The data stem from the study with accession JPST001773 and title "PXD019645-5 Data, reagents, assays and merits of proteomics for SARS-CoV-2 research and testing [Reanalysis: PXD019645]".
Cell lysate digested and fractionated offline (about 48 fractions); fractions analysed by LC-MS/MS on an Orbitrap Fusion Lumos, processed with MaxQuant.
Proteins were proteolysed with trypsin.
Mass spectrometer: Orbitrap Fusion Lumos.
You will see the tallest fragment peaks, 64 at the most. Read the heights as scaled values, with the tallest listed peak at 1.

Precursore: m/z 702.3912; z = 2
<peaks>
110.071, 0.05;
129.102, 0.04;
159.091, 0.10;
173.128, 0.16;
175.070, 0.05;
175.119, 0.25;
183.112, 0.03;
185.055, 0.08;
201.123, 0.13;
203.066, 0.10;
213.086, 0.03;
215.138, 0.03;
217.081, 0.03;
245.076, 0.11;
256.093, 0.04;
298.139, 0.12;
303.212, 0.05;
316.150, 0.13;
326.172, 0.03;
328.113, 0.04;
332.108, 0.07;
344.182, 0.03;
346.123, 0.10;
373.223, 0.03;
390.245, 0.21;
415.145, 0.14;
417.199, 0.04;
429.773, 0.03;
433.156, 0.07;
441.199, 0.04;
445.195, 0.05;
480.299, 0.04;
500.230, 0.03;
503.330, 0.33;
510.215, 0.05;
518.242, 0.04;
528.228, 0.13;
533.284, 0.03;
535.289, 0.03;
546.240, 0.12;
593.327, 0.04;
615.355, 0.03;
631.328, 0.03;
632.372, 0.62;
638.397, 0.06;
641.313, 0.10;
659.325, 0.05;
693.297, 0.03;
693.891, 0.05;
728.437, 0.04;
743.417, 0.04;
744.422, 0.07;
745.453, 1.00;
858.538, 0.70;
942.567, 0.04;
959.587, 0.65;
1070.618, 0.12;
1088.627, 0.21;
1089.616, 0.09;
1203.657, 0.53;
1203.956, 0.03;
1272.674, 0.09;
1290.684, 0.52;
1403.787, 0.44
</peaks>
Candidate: LSDETLLEISKR 0.99
Mods: none | Theoretical neutral mass: 1402.7668 Da | Error: +0.8 ppm | Matched intensity: 84% | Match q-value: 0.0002 | Neutral mass: 1402.768 Da
Ion assignments:
m/z 175.119: y(1)
m/z 303.212: y(2)
m/z 390.245: y(3)
m/z 503.330: y(4)
m/z 632.372: y(5)
m/z 745.453: y(6)
m/z 858.538: y(7)
m/z 429.773: y(7)^2+
m/z 959.587: y(8)
m/z 480.299: y(8)^2+
m/z 1088.627: y(9)
m/z 1203.657: y(10)
m/z 1290.684: y(11)
m/z 201.123: b(2)
m/z 316.150: b(3)
m/z 445.195: b(4)
m/z 546.240: b(5)
m/z 659.325: b(6)
m/z 373.223: y(3)-17
m/z 942.567: y(8)-17
m/z 1070.618: y(9)-18
m/z 593.327: y(10)-18^2+
m/z 1272.674: y(11)-18
m/z 183.112: b(2)-18
m/z 298.139: b(3)-18
m/z 528.228: b(5)-18
m/z 641.313: b(6)-18
m/z 173.128: a(2)
m/z 417.199: a(4)
m/z 518.242: a(5)
m/z 631.328: a(6)
m/z 175.070: internal SD-28
m/z 185.055: internal SD-18
m/z 203.066: internal SD
m/z 215.138: internal TL
m/z 217.081: internal DE-28
m/z 245.076: internal DE
m/z 326.172: internal ETL-18
m/z 328.113: internal DET-18
m/z 332.108: internal SDE
m/z 344.182: internal ETL
m/z 346.123: internal DET
m/z 433.156: internal SDET